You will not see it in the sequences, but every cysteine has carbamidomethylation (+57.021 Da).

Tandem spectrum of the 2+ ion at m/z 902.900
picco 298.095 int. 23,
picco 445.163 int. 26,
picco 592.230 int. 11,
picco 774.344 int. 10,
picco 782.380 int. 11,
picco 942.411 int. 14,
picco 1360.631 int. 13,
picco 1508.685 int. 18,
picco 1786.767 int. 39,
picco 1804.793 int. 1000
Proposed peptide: CHFFSLACWFHHR
Certainty: 0.90
Formula: C84H109N25O17S2
Intensity explained: 94%
Cleavages seen: 5 of 12
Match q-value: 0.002
From protein: Napsin-A (Napsa, O09043)
Observed mass: 1803.785 Da
Order taken from the database: C1-H2, S5-A7, W9-R13
Identified fragments:
298.10	b2
445.16	b3
592.23	b4
782.38	y5
942.41	y6
1360.63	y10
1804.79	parent

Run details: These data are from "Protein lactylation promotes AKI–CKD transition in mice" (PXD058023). Origin (species): Mus musculus. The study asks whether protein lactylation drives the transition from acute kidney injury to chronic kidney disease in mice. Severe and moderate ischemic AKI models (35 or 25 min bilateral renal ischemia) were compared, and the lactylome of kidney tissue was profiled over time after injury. Experimental condition: material: kidney. Digestion enzyme: trypsin. Mass spectrometer used: timsTOF Pro. Charge deconvolution was applied to those fragments whose charge was readable.